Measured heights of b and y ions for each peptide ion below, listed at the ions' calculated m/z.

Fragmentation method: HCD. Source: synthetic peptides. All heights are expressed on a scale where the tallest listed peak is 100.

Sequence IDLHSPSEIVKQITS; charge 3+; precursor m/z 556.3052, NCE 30
[106.0499,100%] "y1"
[207.0975,75%] "y2"
[229.1183,24%] "b2"
[240.1343,6%] "b4^2"
[342.2024,2%] "b3"
[375.6927,2%] "b7^2"
[394.7475,3%] "y7^2"
[440.2140,21%] "b8^2"
[448.2402,9%] "y4"
[479.2613,28%] "b4"
[496.7560,15%] "b9^2"
[546.2902,11%] "b10^2"
[551.3112,8%] "y10^2"
[566.2933,63%] "b5"
[576.3351,46%] "y5"
[610.3377,7%] "b11^2"
[663.3461,8%] "b6"
[663.3566,8%] "y12^2"
[674.3670,87%] "b12^2"
[675.4036,65%] "y6"
[719.8986,3%] "y13^2"
[730.9090,50%] "b13^2"
[750.3781,14%] "b7"
[777.4121,8%] "y14^2"
[781.4329,12%] "b14^2"
[788.4876,12%] "y7"
[879.4207,94%] "b8"
[992.5048,44%] "b9"
[1091.5731,53%] "b10"
[1101.6150,3%] "y10"
[1219.6681,14%] "b11"

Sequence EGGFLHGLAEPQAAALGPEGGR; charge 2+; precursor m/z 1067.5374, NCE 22
[175.1190,10%] "y1"
[289.1619,11%] "y3"
[504.2453,7%] "b5"
[515.2573,11%] "y5"
[572.2787,43%] "y6"
[641.3042,54%] "b6"
[685.3628,11%] "y7"
[698.3256,17%] "b7"
[756.3999,17%] "y8"
[811.4097,35%] "b8"
[815.9185,55%] "y17^2"
[827.4370,13%] "y9"
[872.4604,15%] "y18^2"
[882.4468,28%] "b9"
[898.4741,5%] "y10"
[945.9947,8%] "y19^2"
[974.5054,11%] "y20^2"
[1003.0161,18%] "y21^2"
[1011.4894,82%] "b10"
[1026.5327,6%] "y11"
[1123.5854,100%] "y12"
[1252.6281,26%] "y13"
[1323.6652,36%] "y14"
[1378.6750,11%] "b14"
[1436.7493,8%] "y15"
[1449.7122,7%] "b15"
[1493.7706,49%] "y16"
[1562.7961,19%] "b16"
[1630.8296,10%] "y17"

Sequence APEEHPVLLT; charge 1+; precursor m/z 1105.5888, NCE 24
[346.2336,1%] "y3"
[427.1823,2%] "b4"
[542.3548,20%] "y5"
[564.2413,69%] "b5"
[661.2940,5%] "b6"
[679.4138,11%] "y6"
[760.3624,26%] "b7"
[808.4564,9%] "y7"
[873.4465,45%] "b8"
[937.4989,5%] "y8"
[986.5306,100%] "b9"
[1034.5516,2%] "y9"

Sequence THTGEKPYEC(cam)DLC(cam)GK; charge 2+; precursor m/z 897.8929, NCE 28
[204.1343,15%] "y2"
[239.1139,86%] "b2"
[340.1616,39%] "b3"
[364.1649,39%] "y3"
[477.2490,34%] "y4"
[526.2256,40%] "b5"
[592.2759,11%] "y5"
[654.3206,50%] "b6"
[659.7720,8%] "b11^2"
[716.3141,11%] "b12^2"
[752.3066,20%] "y6"
[778.8396,52%] "y13^2"
[796.3294,11%] "b13^2"
[847.3691,19%] "y14^2"
[881.3492,12%] "y7"
[1043.4792,12%] "b9"
[1141.4652,100%] "y9"
[1269.5602,26%] "y10"
[1318.5369,22%] "b11"
[1431.6208,30%] "b12"
[1455.6243,29%] "y12"
[1556.6720,33%] "y13"

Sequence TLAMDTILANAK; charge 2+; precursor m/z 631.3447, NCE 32
[147.1128,4%] "y1"
[215.1390,100%] "b2"
[218.1499,6%] "y2"
[286.1761,48%] "b3"
[332.1928,22%] "y3"
[403.2299,29%] "y4"
[417.2166,2%] "b4"
[488.7602,1%] "y9^2"
[516.3140,33%] "y5"
[532.2435,8%] "b5"
[629.3981,13%] "y6"
[633.2913,1%] "b6"
[730.4457,21%] "y7"
[746.3753,1%] "b7"
[845.4727,40%] "y8"
[976.5132,33%] "y9"
[1047.5503,72%] "y10"
[1160.6344,1%] "y11"